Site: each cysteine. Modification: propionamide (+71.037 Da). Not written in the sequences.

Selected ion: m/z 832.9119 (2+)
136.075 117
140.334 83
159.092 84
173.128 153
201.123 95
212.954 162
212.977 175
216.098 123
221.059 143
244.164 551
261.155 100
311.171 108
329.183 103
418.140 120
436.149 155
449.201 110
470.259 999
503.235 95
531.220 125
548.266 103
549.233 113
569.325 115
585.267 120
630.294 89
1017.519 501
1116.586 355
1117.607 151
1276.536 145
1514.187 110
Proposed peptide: GM[Dioxidation]NTLVGYDLVPEPK (confidence 0.90)
PTMs: dioxidation on M2
Elemental formula: C73H117N17O25S
Calculated monoisotopic mass: 1663.8127 Da
Error: -2.1 ppm
Explained intensity: 71%
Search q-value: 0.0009
Protein match: Cytochrome c oxidase subunit 5A, mitochondrial (COX5A, P00426)
Precursor neutral mass: 1663.809 Da
Order not fixed by the main ion series: G1-M2, N3-T4, G7-L10, P12-E13, P14-K15
Fragment matches:
y4	470.259
y2	244.164
y9	1017.519
y10	1116.586
b4	436.149
b2	221.059
b5-H2O	531.220
internal NT	216.098
b4-H2O	418.140
immonium Y	136.075
y5	569.325
b5	549.233
internal GYDL	449.201
internal NTL-H2O	311.171
internal NTL	329.183
b6-H2O	630.294

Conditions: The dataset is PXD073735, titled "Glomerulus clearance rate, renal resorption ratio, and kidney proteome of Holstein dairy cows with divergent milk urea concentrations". Source species: Bos taurus. Protease used: trypsin. Instrument = Q Exactive HF.